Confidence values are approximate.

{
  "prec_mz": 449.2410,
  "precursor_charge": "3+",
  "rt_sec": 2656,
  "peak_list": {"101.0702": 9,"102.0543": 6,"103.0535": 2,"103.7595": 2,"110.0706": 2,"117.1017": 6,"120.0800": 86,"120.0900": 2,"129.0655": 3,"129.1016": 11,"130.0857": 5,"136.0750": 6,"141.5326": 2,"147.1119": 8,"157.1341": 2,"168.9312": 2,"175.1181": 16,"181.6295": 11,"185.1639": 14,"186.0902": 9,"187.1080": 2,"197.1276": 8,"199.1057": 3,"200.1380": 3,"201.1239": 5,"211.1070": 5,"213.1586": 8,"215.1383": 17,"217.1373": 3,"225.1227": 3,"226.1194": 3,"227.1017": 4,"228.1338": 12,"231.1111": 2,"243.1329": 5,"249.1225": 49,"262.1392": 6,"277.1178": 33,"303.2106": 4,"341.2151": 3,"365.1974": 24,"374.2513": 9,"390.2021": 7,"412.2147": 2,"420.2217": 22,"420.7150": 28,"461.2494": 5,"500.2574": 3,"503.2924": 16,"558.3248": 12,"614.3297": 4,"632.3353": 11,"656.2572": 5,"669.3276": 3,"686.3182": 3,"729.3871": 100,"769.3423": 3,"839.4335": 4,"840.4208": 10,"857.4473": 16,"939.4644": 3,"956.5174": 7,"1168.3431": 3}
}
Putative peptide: FEIVQPEEAKR
How sure: 99%
Molecular formula: C60H96N16O19
Calculated mass: 1344.7038 Da
Matched intensity: 79%
Backbone bonds with an ion: 9 of 10
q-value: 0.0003
Stretches of unproven order: F1-E2
Peak annotations: 729.3871 is y6, 120.0800 is imm. F, 249.1225 is a2, 277.1178 is b2, 420.7150 is y7-NH3 2+, 365.1974 is y6 2+, 420.2217 is y7-H2O 2+, 215.1383 is EI-CO internal, 857.4473 is y7, 175.1181 is y1, 503.2924 is y4, 185.1639 is IV-CO internal, 228.1338 is VQ internal, 632.3353 is y5, 840.4208 is y7-NH3, 101.0702 is imm. Q, 374.2513 is y3, 213.1586 is IV internal, 956.5174 is y8, 390.2021 is b3, 102.0543 is imm. E, 243.1329 is EI internal, 227.1017 is PE internal, 303.2106 is y2, 839.4335 is y7-H2O, 614.3297 is y5-H2O, 199.1057 is PE-CO internal, 341.2151 is IVQ internal, 200.1380 is AK internal, 226.1194 is QP internal, 225.1227 is EI-H2O internal

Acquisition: Sample species: Arabidopsis thaliana. Proteins were digested with trypsin. The peptide ions were fragmented by HCD; the mass spectrometer was Orbitrap Fusion.